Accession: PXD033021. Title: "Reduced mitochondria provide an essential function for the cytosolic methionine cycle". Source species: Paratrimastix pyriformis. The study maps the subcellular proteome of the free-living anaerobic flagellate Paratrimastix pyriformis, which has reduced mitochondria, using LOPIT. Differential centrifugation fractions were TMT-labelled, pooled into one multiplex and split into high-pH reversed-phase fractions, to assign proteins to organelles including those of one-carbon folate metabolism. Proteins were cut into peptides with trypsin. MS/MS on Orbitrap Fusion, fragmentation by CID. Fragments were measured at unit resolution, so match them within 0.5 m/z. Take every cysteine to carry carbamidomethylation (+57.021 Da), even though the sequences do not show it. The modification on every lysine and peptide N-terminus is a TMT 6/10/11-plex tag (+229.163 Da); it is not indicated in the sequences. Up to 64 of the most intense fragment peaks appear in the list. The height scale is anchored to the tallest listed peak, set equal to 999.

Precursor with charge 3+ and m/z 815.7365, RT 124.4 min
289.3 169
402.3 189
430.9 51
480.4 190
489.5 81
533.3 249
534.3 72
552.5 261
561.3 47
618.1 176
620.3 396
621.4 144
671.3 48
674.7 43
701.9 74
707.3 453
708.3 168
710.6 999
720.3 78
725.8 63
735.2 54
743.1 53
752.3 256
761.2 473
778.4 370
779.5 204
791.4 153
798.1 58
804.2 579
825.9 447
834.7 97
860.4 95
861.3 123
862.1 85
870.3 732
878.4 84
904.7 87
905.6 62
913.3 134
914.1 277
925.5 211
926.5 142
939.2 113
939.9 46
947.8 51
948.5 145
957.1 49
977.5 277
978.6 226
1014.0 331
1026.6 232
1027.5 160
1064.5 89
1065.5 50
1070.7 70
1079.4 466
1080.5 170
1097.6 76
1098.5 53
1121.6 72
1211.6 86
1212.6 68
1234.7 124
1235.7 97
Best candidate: CLGCASVSGLNATFASSMINR
Posterior probability: 99%
Modifications: only the fixed ones
Formula: C98[13C]4H170N29[15N]O33S3
Monoisotopic mass: 2444.1813 Da
Explained intensity: 65%
Bond coverage: 16 of 20
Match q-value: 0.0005
Source protein: Acetyl-CoA synthetase (PAPYR_1269, A0ABQ8UX06)
Observed mass: 2444.188 Da
Residues the ladder does not order: C1-C4, N20-R21
Fragment matches: y2 at 289.3, y3 at 402.3, y4 at 533.3, y4 M+1 at 534.3, b10^2 at 618.1, y5 at 620.3, y5 M+1 at 621.4, y6 at 707.3, y6 M+1 at 708.3, b12^2 at 710.6, b4 at 720.3, y14-H2O^2 at 725.8, b13^2 at 761.2, y7 at 778.4, y7 M+1 at 779.5, b5 at 791.4, b14^2 at 834.7, b6-H2O at 860.4, b15^2 at 870.3, b6 at 878.4, y8 at 925.5, y8 M+1 at 926.5, b17^2 at 957.1, b7 at 977.5, y9 at 1026.6, y9 M+1 at 1027.5, b8 at 1064.5, b8 M+1 at 1065.5, b19^2 at 1079.4, y10 at 1097.6, y10 M+1 at 1098.5, b9 at 1121.6, y11 at 1211.6, y11 M+1 at 1212.6, b10 at 1234.7, b10 M+1 at 1235.7